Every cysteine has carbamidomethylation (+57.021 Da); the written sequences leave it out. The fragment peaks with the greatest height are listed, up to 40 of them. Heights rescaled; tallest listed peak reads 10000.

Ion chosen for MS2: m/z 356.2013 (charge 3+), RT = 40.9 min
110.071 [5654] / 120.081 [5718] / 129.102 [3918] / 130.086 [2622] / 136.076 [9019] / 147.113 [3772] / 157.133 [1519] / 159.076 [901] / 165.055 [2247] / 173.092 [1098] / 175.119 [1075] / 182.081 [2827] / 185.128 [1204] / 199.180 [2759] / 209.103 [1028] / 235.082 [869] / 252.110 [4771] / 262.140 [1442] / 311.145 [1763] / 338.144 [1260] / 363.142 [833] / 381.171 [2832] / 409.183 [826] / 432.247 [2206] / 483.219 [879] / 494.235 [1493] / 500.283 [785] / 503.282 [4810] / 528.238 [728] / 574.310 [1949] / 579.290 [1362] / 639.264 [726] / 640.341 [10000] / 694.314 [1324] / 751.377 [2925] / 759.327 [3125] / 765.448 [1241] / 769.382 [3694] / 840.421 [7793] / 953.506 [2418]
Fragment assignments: {"y1 +K": 147.113, "y2 +D": 262.140, "y4 +GL": 432.247, "y5 +A": 503.282, "y6 +H": 640.341, "y7 +E": 769.382, "y8 +A": 840.421, "y9 +L": 953.506, "y1-H2O": 129.102, "y1-NH3": 130.086, "y7-H2O": 751.377, "a2": 199.180, "int. LA-CO": 157.133, "int. LA": 185.128, "int. HA": 209.103, "int. AEH": 338.144, "int. AEHA": 409.183, "imm H": 110.071}
Match: ILAEHAGLDK
Confidence: 0.99
Could also be: none in contention
Chemical formula: C47H79N13O15; Precursor mass error: +0.2 ppm; Matched intensity: 56%; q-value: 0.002; Residues the ladder does not order: G7-L8

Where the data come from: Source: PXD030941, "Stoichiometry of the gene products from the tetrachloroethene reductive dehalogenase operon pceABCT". Digestion was done with trypsin. The measurements were made on Orbitrap Exploris 480.